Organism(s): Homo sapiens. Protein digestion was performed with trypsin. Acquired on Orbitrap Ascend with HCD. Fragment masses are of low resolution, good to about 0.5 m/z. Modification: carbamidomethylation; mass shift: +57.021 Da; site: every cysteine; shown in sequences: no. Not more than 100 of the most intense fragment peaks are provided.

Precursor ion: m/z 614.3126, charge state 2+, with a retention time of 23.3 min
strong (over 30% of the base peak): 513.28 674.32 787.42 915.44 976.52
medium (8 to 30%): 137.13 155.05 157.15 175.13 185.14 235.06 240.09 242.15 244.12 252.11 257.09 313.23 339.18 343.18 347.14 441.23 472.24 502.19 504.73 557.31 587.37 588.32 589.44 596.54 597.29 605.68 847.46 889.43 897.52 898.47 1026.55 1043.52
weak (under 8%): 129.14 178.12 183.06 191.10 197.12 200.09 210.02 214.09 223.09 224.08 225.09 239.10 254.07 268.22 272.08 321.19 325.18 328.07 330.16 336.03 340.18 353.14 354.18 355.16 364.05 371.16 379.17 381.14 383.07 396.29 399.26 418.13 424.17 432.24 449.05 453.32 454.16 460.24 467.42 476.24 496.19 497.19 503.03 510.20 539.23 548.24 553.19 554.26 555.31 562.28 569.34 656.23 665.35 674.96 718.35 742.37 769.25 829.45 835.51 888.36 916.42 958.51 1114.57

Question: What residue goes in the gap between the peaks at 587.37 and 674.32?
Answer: Spacing 86.95 -> serine (S), residue mass 87.03.

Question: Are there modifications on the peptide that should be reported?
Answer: Yes, report a heavy SILAC label on R11.

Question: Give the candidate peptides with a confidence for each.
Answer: LAQQISDEASR(+10)
Confidence in the match: near certain

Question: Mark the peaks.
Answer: 157.15 (a2+) | 185.14 (y1+ or b2+) | 272.08 (y2+) | 313.23 (b3+) | 325.18 (y3-H2O+) | 343.18 (y3+) | 424.17 (b4-NH3+) | 441.23 (b4+) | 472.24 (y4+) | 513.28 (y9-H2O++) | 569.34 (y5-H2O+) | 587.37 (y5+) | 656.23 (y6-H2O+) | 674.32 (y6+) | 787.42 (y7+) | 897.52 (y8-H2O+) | 898.47 (y8-NH3+) | 915.44 (y8+) | 916.42 (y8+ isotope) | 1026.55 (b10-NH3+ or y9-NH3+) | 1043.52 (y9+ or b10+) | 1114.57 (y10+)

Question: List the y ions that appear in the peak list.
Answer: y2, y3, y4, y5, y6, y7, y8 and y10.